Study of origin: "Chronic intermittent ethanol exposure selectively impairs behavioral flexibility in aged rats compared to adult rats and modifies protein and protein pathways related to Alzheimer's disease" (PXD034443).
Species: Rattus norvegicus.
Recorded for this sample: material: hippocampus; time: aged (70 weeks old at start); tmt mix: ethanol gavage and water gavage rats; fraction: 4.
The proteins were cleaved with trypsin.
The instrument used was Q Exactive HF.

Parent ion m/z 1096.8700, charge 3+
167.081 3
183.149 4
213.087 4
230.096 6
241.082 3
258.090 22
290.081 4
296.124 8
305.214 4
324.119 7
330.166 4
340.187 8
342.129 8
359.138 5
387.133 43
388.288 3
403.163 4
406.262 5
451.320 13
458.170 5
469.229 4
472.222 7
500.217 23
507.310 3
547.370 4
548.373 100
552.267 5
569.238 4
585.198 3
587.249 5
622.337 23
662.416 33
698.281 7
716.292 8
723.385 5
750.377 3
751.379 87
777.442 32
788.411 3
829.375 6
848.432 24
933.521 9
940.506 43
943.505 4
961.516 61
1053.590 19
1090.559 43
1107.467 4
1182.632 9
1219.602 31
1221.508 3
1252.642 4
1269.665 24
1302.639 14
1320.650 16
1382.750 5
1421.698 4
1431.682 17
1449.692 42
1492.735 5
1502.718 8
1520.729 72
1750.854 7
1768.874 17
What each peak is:
internal-PC(cam)-CO: 230.096
internal-PC(cam): 258.090
internal-C(cam)E: 290.081
tag ion: 305.214
internal-DEP-H2O: 324.119
internal-EIS: 330.166
internal-EPI: 340.187
internal-DEP: 342.129
internal-PC(cam)E: 387.133
internal-C(cam)EI: 403.163
b1: 406.262
y1: 451.320
internal-EAPC(cam): 458.170
internal-EPIE: 469.229
internal-PC(cam)EI: 500.217
b2: 507.310
y2: 548.373
internal-PC(cam)EIS: 587.249
b3: 622.337
y3: 662.416
internal-PC(cam)EISE: 716.292
a4: 723.385
b4: 751.379
y4: 777.442
b5: 848.432
a6: 933.521
y5: 940.506
b6-H2O: 943.505
b6: 961.516
y6: 1053.590
b7: 1090.559
y7: 1182.632
b8: 1219.602
y8-NH3: 1252.642
y8: 1269.665
b9-H2O: 1302.639
b9: 1320.650
y9: 1382.750
a10: 1421.698
b10-H2O: 1431.682
b10: 1449.692
a11: 1492.735
b11-H2O: 1502.718
b11: 1520.729
y12-H2O: 1750.854
y12: 1768.874
Rank 1: (tmtpro)-TTDEPIEETEAPC(cam)EISELYDNPK(tmtpro) - 99%
Mass error: -0.2 ppm
Intensity explained: 92%
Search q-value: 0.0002
Species: Rattus norvegicus